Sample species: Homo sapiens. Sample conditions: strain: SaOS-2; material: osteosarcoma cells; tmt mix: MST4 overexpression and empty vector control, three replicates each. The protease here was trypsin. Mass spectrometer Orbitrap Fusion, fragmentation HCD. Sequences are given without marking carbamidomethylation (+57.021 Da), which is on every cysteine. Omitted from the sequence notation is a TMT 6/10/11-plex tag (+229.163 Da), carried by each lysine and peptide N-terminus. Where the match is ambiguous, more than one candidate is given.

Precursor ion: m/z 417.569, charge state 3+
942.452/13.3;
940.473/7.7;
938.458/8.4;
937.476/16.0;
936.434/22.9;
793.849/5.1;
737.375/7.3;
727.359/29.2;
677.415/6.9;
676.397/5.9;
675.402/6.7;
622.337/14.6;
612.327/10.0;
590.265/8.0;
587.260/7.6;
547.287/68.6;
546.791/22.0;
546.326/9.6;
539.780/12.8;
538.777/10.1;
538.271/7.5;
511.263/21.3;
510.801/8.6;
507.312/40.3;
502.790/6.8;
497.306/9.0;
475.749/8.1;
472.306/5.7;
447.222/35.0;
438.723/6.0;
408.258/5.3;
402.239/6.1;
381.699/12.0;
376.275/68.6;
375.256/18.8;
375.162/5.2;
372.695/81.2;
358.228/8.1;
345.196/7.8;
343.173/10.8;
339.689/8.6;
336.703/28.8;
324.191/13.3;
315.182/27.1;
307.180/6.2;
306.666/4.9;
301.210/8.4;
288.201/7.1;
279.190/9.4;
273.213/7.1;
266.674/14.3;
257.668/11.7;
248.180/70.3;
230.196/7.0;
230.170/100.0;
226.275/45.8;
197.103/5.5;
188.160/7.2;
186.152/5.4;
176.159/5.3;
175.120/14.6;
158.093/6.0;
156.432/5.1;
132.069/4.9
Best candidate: AGRDDMK
Probability: 99%
Modifications: only the fixed ones
Elemental formula: C46[13C]8H93N13[15N]2O16S
Calculated mass: 1249.6855 Da
Explained intensity: 41%
Bond coverage: 6 of 6
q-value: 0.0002
Source protein: ATP-dependent DNA helicase Q1 (RECQL, P46063)
Neutral mass: 1249.685 Da
Residues whose order the peaks leave open: none
Labelled peaks: {"y_1": 376.275, "y_2": 507.312, "y_3": 622.337, "y_4": 737.375, "y_6^2+": 475.749, "b_1": 301.210, "b_2": 358.228, "b_3^2+": 257.668, "b_4^2+": 315.182, "b_5^2+": 372.695, "y_5-17^2+": 438.723, "b_3-17": 497.306, "b_4-17": 612.327, "b_4-17^2+": 306.666, "b_5-17": 727.359, "a_1": 273.213, "whole tag": 230.170}